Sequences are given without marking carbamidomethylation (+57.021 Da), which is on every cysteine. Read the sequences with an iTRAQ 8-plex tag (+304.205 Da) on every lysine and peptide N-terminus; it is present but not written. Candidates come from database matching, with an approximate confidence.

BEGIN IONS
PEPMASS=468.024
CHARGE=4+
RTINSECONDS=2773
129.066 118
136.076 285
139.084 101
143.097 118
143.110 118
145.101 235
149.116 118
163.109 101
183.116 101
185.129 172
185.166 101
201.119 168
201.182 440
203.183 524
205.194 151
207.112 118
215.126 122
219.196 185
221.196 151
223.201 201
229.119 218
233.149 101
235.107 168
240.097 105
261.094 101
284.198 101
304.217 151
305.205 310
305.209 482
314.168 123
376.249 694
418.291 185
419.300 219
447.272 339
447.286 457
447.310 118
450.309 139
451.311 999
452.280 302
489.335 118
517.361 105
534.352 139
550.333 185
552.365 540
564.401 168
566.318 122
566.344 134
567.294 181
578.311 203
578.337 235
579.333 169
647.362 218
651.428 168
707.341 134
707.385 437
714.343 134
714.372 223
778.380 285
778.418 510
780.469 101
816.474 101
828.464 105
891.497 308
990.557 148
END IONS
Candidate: AAMEALVVEVTK
Confidence: confident, 99%
Modifications: only the fixed ones
Calculated monoisotopic mass: 1868.0902 Da
Backbone bonds with an ion: 10 of 11
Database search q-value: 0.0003
Protein: RNA helicase (DHX9, A0ABI7WE28)
Residues: 1106-1117
Order not shown by the fragments: E4-A5
Assigned peaks: int. ALV (284.198), b1 (376.249), a2 (419.300), b2 (447.286), y1 (451.311), y2-H2O (534.352), a3 (550.333), y2 (552.365), b3 (578.337), y3 (651.428), b5 (778.418), y4 (780.469), b6 (891.497), b7 (990.557)

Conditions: This one is from Felis catus. The protein sample was treated with trypsin for digestion. Instrument of acquisition: TripleTOF 5600.